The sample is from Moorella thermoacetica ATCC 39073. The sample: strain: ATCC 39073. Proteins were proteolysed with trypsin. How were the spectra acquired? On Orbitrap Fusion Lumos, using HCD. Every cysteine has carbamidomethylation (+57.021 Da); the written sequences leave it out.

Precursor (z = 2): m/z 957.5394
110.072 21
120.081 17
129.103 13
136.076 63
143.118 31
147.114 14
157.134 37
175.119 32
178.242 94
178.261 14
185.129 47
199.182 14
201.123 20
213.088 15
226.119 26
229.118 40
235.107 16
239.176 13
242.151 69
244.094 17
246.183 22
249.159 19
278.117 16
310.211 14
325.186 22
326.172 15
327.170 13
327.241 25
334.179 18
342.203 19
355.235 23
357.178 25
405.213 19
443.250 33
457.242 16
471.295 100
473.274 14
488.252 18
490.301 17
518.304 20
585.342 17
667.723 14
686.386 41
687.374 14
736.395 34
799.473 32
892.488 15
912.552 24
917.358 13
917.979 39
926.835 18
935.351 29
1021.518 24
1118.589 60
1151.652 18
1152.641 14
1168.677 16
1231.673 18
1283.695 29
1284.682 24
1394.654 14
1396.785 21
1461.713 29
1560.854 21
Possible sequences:
* AIGIYLDQQLLTNPQVK, 0.99
Chemical formula: C87H144N22O26; Calculated mass: 1913.0622 Da; Precursor error: +1.1 ppm; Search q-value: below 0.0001; Observed mass: 1913.064 Da; Order not shown by the fragments: A1-I2, P14-Q15
Ion assignments: 147.11: y1; 246.18: y2; 471.30: y4; 585.34: y5; 686.39: y6; 799.47: y7; 912.55: y8; 1168.68: y10; 1283.70: y11; 1396.79: y12; 185.13: b2; 242.15: b3; 355.24: b4; 518.30: b5; 129.10: y1-H2O; 1151.65: y10-NH3; 157.13: a2; 327.24: a4; 490.30: a5; 325.19: internal PQV; 334.18: internal GIY; 357.18: internal LDQ; 136.08: Imm-Y